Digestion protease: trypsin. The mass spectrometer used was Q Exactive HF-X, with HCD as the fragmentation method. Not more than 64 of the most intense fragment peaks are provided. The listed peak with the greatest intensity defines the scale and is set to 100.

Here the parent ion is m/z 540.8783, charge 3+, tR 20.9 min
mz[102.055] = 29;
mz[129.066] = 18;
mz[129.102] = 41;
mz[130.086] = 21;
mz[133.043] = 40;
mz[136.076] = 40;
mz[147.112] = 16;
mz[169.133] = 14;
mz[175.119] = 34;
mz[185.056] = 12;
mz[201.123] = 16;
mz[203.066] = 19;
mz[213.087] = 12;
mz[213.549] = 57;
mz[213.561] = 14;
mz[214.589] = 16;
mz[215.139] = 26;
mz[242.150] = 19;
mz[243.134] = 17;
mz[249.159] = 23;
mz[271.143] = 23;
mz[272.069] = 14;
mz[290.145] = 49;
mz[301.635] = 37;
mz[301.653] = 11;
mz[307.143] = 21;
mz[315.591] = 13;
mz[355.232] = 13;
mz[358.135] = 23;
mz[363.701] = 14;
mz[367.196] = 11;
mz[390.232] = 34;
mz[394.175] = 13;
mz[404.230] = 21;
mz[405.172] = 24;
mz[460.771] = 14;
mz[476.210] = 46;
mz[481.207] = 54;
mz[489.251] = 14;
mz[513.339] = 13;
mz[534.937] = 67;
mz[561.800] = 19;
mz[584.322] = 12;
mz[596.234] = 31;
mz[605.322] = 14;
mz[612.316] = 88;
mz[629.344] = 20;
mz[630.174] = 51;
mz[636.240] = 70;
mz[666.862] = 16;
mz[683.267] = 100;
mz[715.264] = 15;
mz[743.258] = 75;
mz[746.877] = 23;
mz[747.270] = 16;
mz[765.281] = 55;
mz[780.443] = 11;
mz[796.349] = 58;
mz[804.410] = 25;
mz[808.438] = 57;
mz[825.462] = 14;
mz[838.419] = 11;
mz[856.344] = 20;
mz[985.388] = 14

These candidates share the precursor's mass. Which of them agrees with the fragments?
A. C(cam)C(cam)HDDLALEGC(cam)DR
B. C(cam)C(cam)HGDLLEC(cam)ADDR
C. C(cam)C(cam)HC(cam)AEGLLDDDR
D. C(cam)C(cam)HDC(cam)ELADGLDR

Candidate B. Matched b and y ions per candidate: 4 for A, 11 for B, 3 for C and 2 for D.

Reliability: confident, 99%
Fragment assignments:
* 102.055 = Imm-E
* 133.043 = a1+
* 175.119 = y1+
* 290.145 = y2+
* 315.591 = b5++
* 405.172 = y3+
* 476.210 = y4+
* 630.174 = b5+
* 636.240 = y5+
* 715.264 = a6+
* 743.258 = b6+
* 747.270 = y6-H2O+
* 765.281 = y6+
* 856.344 = b7+
* 985.388 = b8+